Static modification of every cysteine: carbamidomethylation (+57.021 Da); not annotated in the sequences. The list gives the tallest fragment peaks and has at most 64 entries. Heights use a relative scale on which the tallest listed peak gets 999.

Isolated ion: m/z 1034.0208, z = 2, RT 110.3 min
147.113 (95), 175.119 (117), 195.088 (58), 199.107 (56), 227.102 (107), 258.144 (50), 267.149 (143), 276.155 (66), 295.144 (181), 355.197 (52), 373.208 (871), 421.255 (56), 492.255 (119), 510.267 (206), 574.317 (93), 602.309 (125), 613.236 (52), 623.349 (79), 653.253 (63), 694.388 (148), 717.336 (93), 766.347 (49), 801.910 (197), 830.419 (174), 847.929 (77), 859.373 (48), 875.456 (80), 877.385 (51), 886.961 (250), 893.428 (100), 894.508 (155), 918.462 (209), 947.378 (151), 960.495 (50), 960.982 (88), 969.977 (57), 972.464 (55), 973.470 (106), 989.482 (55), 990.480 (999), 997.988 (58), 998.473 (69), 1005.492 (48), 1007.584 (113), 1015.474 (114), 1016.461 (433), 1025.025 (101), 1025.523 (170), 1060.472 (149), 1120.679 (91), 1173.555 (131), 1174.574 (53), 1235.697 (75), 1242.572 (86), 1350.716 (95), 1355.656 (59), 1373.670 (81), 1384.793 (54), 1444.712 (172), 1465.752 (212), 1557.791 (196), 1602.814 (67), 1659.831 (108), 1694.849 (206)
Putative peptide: FFLGHDDDIISLALHPEK - high, 90%
Calculated mass: 2066.0473 Da
Source protein: Echinoderm microtubule-associated protein-like 6 (NEMVEDRAFT_v1g83511, A7RIZ6)
Position in protein: 56-73
Neutral mass: 2066.027 Da
Ions assigned: 147.11 = y1 +K | 276.16 = y2 +E | 373.21 = y3 +P | 510.27 = y4 +H | 623.35 = y5 +L | 694.39 = y6 +A | 894.51 = y8 +SL | 1007.58 = y9 +I | 1120.68 = y10 +I | 1235.70 = y11 +D | 1350.72 = y12 +D | 1465.75 = y13 +D | 1602.81 = y14 +H | 801.91 = y14^2+ | 1659.83 = y15 +G | 830.42 = y15^2+ | 886.96 = y16^2+ +L | 960.50 = y17^2+ +F | 295.14 = b2 +FF | 602.31 = b5 +LGH | 717.34 = b6 +D | 1060.47 = b9 +DDI | 1173.56 = b10 +I | 1373.67 = b12 +SL | 1444.71 = b13 +A | 1557.79 = b14 +L | 1694.85 = b15 +H | 847.93 = b15^2+ | 960.98 = b17^2+ +PE | 258.14 = y2-H2O | 355.20 = y3-H2O | 492.26 = y4-H2O | 1242.57 = b11-H2O | 1355.66 = b12-H2O | 267.15 = a2 | 574.32 = a5 | 1025.03 = parent-H2O^2+ | 1025.52 = parent-NH3^2+ | 195.09 = internal GH | 199.11 = internal PE-CO | 227.10 = internal PE

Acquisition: The sample under study is from Nematostella vectensis. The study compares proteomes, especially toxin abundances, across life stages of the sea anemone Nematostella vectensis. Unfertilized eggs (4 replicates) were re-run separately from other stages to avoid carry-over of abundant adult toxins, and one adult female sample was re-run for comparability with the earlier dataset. The peptides come from proteins digested with trypsin. Instrument used: Q Exactive. Fragmentation used: HCD.